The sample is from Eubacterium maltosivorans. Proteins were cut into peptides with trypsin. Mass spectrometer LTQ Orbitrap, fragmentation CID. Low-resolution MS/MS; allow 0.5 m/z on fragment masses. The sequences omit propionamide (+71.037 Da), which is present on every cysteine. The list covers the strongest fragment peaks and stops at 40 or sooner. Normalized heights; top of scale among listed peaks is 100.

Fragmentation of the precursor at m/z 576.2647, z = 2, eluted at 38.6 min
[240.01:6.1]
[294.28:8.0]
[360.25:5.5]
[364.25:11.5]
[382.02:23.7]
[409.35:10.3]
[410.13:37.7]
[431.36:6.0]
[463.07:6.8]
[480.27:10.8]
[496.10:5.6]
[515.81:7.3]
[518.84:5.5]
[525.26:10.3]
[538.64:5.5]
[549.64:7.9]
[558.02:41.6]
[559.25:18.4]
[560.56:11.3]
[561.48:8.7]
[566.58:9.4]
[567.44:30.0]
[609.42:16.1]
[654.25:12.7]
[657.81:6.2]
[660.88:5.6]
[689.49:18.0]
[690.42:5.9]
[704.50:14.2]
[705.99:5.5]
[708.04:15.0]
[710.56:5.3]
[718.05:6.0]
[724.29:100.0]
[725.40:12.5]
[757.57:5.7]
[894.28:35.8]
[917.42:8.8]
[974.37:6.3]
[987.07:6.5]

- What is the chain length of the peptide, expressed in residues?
  Its length is 10 residues.

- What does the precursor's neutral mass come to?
  With 1.00728 as the proton mass, (m/z − 1.00728) × 2 = 1150.515 Da.

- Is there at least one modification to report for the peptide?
  No modifications to list.

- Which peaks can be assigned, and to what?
  294.28 y2 +FK, 409.35 y3 +D, 480.27 y4 +A, 609.42 y5 +E, 724.29 y6 +D, 894.28 y8 +GI, 240.01 b2-H2O, 410.13 b4-H2O, 525.26 b5-H2O, 654.25 b6-H2O, 567.44 prec-H2O²⁺

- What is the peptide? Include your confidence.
  EQGIDEADFK (prob. 99%)

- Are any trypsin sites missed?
  Missed sites: 0.

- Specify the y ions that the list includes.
  y2, y3, y4, y5, y6 and y8.

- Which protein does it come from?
  Butanol dehydrogenase (CPZ25_012435, A0A4P9CB95), residues 337 to 346.

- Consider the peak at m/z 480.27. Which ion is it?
  m/z 480.27 is identified as y4, representing the last 4 residues (ADFK), charge 1+.